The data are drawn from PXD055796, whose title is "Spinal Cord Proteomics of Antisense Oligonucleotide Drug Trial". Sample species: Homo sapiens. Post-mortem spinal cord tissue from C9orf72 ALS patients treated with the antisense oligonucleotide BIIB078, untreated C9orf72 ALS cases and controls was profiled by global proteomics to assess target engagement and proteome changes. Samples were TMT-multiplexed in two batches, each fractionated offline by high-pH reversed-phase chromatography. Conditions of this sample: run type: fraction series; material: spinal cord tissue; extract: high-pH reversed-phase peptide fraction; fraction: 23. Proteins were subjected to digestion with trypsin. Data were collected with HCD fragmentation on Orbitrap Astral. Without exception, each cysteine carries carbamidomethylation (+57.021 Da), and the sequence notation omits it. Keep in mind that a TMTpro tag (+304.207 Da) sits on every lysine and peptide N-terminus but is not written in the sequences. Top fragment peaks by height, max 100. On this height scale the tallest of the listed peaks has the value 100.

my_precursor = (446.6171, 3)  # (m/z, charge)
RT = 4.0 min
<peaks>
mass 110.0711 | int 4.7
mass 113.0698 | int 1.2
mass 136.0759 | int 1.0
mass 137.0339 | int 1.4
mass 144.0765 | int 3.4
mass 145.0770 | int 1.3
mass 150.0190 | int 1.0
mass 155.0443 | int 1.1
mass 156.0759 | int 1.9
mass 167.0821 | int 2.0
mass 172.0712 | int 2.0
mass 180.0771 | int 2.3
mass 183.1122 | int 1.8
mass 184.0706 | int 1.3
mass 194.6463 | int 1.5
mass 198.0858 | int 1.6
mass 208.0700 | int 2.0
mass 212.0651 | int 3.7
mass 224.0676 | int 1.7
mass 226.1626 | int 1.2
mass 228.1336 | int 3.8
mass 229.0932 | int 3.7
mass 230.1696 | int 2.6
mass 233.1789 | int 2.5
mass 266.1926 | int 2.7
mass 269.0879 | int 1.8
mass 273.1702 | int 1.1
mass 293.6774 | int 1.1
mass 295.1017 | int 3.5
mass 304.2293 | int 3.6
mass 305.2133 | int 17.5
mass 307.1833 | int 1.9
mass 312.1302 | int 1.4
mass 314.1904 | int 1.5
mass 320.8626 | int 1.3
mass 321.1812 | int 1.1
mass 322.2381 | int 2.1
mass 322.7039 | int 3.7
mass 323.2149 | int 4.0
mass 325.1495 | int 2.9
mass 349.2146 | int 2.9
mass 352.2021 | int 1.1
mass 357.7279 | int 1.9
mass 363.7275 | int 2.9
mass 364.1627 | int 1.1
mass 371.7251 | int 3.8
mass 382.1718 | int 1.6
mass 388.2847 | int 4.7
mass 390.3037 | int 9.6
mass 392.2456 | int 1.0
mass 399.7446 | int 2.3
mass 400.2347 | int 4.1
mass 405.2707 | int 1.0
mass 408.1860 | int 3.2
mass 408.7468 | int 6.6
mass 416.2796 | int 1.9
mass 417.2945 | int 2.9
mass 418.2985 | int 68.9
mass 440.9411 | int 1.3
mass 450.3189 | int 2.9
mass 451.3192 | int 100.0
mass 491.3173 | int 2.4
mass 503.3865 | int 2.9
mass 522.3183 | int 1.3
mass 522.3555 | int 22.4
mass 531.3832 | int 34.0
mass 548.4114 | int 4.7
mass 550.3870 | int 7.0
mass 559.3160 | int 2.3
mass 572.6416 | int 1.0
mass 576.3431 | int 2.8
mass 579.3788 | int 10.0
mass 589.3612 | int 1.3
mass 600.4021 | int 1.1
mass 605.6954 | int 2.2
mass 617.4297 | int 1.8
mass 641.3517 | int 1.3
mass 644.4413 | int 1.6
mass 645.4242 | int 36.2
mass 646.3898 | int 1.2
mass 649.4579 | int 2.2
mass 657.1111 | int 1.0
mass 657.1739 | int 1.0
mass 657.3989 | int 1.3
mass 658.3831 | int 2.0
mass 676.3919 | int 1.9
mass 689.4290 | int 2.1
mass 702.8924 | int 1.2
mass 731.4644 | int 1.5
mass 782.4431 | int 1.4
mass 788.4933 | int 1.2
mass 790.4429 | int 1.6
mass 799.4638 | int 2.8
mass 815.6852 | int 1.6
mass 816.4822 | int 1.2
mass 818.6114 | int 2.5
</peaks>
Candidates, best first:
1) LLNNGAK	98%
Modified residues: only the fixed ones
Formula: C47[13C]14H106N12[15N]4O16
Intensity explained: 67%
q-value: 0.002
From protein: Aldo-keto reductase family 1 member B1 (AKR1B1, P15121)
Location: 6-12
Species: Homo sapiens
Residues the ladder does not order: none
Peak labels: 144.0765 [NG-CO internal], 172.0712 [NG internal], 226.1626 [y1²⁺], 228.1336 [LN internal], 229.0932 [NN internal], 305.2133 [whole tag], 390.3037 [a1], 418.2985 [b1], 440.9411 [parent-NH3³⁺], 451.3192 [y1], 503.3865 [a2], 522.3555 [y2], 531.3832 [b2], 579.3788 [y3], 617.4297 [a3], 645.4242 [b3], 676.3919 [y4-NH3], 788.4933 [a5], 790.4429 [y5-NH3], 799.4638 [b5-NH3], 816.4822 [b5]